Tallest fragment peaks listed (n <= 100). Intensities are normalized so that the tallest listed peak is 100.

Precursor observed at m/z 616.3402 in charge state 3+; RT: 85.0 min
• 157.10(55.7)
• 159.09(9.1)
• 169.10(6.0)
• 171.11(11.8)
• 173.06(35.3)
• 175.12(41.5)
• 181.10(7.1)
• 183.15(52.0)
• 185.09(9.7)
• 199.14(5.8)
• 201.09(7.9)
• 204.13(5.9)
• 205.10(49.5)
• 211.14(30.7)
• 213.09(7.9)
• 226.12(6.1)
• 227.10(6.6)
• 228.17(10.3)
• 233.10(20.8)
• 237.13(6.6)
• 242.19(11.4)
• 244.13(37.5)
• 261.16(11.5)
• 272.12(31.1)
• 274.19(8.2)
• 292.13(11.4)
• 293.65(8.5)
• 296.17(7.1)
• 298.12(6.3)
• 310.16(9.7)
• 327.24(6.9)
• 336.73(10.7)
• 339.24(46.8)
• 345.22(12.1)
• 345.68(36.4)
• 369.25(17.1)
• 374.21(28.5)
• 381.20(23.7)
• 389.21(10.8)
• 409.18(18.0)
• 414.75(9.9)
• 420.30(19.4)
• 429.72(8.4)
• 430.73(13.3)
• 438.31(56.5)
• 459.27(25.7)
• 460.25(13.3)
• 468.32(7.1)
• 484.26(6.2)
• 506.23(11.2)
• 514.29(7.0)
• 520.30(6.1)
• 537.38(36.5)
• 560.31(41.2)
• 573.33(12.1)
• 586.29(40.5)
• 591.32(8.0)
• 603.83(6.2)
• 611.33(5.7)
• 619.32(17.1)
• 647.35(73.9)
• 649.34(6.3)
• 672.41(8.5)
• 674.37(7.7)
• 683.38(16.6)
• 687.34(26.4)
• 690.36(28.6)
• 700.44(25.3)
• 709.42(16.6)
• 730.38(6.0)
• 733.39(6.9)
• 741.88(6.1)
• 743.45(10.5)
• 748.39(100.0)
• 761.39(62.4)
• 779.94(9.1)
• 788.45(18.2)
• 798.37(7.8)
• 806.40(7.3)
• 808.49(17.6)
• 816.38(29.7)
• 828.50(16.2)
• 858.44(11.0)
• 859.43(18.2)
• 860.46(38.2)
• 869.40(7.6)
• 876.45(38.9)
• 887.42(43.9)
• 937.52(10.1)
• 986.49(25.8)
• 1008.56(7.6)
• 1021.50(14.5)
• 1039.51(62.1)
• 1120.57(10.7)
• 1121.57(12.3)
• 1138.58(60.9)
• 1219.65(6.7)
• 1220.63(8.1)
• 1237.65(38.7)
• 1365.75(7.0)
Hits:
1. DGVPLKVVYQTSTNAVR, 0.99
PTMs: none | Calculated mass: 1845.9949 Da | Error: +2.1 ppm | Explained intensity: 48% | Bonds covered: 14 of 16 | Protein match: Peptide/opine/nickel uptake family ABC transporter, periplasmic substrate-binding protein (SPO2814, Q5LPN4) | Position in protein: 396-412 | Neutral mass: 1845.999 Da | Residues whose order the peaks leave open: D1-G2, P4-L5
Fragment ions: 173.06 = b2; 175.12 = y1; 244.13 = a3; 272.12 = b3; 274.19 = y2; 327.24 = int(KVV); 339.24 = int(PLK); 345.22 = y3; 429.72 = y8-18^2+; 438.31 = int(VPLK); 459.27 = y4; 537.38 = int(PLKVV); 560.31 = y5; 647.35 = y6; 674.37 = y12-18^2+; 683.38 = y12^2+; 700.44 = int(PLKVVY); 709.42 = b7; 730.38 = y7-18; 748.39 = y7; 779.94 = y14-17^2+; 788.45 = y14^2+; 808.49 = b8; 858.44 = y8-18; 859.43 = y8-17; 876.45 = y8; 1021.50 = y9-18; 1039.51 = y9; 1120.57 = y10-18; 1121.57 = y10-17; 1138.58 = y10; 1219.65 = y11-18; 1220.63 = y11-17; 1237.65 = y11; 1365.75 = y12
Probably co-isolated: HVGDPIAAVVAETPDQAR [z=3] - 237.13 = b2; 374.21 = y3; 409.18 = b4; 506.23 = b5; 586.29 = y5; 619.32 = b6; 687.34 = y6; 690.36 = b7; 761.39 = b8; 816.38 = y7; 860.46 = b9; 887.42 = y8; 986.49 = y9

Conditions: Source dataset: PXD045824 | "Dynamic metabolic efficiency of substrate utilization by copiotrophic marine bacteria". The study covers Alteromonas macleodii and Ruegeria pomeroyi DSS-3. Experimental condition: strain: DSS-3; material: cells; medium: acetate. The digest was prepared with trypsin. Data were collected on Orbitrap Fusion.